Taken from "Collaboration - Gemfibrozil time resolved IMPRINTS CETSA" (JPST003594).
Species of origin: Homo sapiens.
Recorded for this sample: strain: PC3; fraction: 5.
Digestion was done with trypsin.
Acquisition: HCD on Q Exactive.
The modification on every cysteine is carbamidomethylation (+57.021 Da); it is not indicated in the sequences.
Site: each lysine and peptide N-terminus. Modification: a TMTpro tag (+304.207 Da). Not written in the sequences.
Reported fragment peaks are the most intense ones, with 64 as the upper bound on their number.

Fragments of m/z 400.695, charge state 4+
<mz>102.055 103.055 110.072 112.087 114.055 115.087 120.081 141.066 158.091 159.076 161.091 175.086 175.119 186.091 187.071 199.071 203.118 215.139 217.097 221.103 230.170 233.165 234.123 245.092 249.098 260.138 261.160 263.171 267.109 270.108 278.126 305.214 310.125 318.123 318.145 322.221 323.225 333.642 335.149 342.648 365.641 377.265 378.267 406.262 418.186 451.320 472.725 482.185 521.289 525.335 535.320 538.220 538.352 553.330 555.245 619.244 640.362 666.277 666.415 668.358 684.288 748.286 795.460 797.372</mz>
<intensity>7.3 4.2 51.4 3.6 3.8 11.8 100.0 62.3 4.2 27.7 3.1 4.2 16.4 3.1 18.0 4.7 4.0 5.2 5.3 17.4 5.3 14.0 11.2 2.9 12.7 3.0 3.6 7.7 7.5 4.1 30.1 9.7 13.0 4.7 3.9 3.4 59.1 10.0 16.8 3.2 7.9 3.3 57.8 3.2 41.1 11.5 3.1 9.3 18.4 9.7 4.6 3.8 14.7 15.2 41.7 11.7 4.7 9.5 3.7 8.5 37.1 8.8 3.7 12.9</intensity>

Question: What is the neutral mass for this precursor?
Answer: By the relation M = (m/z − 1.00728) × 4, M is 1598.751 Da.

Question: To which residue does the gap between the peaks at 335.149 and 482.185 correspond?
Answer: The gap amounts to 147.036; the matching residue is methionine (M) with oxidation at residue mass 147.035.

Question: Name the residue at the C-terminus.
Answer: Arginine, written R.

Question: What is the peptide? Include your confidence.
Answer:
1. ADTFLEHM[+15.9949]CR: near certain

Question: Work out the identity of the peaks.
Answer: 102.055 imm(E), 110.072 imm(H), 112.087 imm(R-NH3), 120.081 imm(F), 158.091 y1-NH3, 175.119 y1, 278.126 y8++++, 305.214 tag ion, 310.125 y4++, 318.123 y2-NH3, 335.149 y2, 365.641 y5-H2O++, 418.186 y3-CH4SO, 482.185 y3, 555.245 y8++, 619.244 y4, 684.288 y5-CH4SO, 748.286 y5, 797.372 y6-CH4SO